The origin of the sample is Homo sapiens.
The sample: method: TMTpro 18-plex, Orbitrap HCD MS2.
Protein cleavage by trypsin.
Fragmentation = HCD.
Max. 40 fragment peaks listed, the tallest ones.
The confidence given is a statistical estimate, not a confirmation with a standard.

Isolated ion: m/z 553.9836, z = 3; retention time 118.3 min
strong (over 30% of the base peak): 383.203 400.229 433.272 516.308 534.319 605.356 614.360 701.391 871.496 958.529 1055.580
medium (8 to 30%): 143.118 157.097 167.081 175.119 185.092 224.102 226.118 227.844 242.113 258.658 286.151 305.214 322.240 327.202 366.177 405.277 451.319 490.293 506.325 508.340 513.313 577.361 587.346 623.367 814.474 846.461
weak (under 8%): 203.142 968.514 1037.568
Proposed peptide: (+304.21)-QTAPSGLSTLPQR
How sure: 99%
Calculated mass: 1658.9276 Da
Matched intensity: 86%
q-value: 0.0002
From protein: Aurora kinase B (AURKB, Q96GD4)
Protein positions: 15-27
Measured neutral mass: 1658.929 Da
Peak identities: 157.10 = int. PS-CO, 167.08 = int. PS-H2O, 175.12 = y1, 185.09 = int. PS, 224.10 = int. PSG-H2O, 226.12 = int. PQ, 242.11 = int. PSG, 286.15 = y2-NH3, 305.21 = whole tag, 383.20 = y3-NH3, 400.23 = y3, 405.28 = a1, 433.27 = b1, 506.33 = a2, 513.31 = y4, 516.31 = b2-H2O, 534.32 = b2, 577.36 = a3, 587.35 = b3-H2O, 605.36 = b3, 614.36 = y5, 701.39 = y6, 814.47 = y7, 846.46 = b6, 871.50 = y8, 958.53 = y9, 1037.57 = y10-H2O, 1055.58 = y10